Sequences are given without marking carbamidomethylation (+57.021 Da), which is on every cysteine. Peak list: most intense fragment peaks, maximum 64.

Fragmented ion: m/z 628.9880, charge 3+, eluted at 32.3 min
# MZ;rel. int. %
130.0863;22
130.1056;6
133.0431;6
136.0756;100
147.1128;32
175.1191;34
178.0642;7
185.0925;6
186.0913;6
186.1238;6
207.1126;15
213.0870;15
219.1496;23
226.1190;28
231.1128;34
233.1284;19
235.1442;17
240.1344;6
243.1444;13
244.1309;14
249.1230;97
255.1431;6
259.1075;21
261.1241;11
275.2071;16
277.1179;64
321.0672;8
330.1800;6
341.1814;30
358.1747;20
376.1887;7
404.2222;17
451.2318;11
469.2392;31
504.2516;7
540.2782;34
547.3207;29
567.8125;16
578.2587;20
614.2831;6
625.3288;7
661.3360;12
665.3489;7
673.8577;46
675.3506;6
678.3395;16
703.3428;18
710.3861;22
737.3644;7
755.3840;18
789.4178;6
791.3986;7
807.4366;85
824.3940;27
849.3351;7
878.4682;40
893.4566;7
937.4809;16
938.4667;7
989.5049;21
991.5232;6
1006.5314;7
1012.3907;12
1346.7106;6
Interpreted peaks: y1+ 147.11, y2+ 275.21, y5+ 547.32, y6+ 710.39, y7+ 807.44, y7++ 404.22, y8+ 878.47, y9+ 1006.53, y10++ 567.81, y11++ 625.33, y12+ 1346.71, y12++ 673.86, y13++ 755.38, b2+ 277.12, b3+ 376.19, b8++ 504.25, y1-NH3+ 130.09, y7-H2O+ 789.42, y9-NH3+ 989.50, y12-NH3++ 665.35, b2-H2O+ 259.11, b3-H2O+ 358.17, a2+ 249.12, int. PD-CO 185.09, int. PD 213.09, int. YP-CO 233.13, int. NK 243.14, int. DK 244.13, int. YP 261.12, int. PDK 341.18, int. PDKQ 469.24, int. PDKQA 540.28, immonium Y 136.08
Peptide: EFVYPDKQAPYSANKK
Match probability: 99%
Alternatives: -
PTMs: none
Formula: C87H129N21O26
Theoretical neutral mass: 1883.9418 Da
Mass error: +0.2 ppm
Explained intensity: 69%
Backbone bonds with an ion: 12 of 15
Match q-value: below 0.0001
Species: Dreissena polymorpha
Residues the ladder does not order: E1-F2, S12-N14

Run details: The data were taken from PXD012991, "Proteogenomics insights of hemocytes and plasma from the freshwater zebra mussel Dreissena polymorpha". Sample origin: Dreissena polymorpha. Cleaved with trypsin. Data acquired on Q Exactive.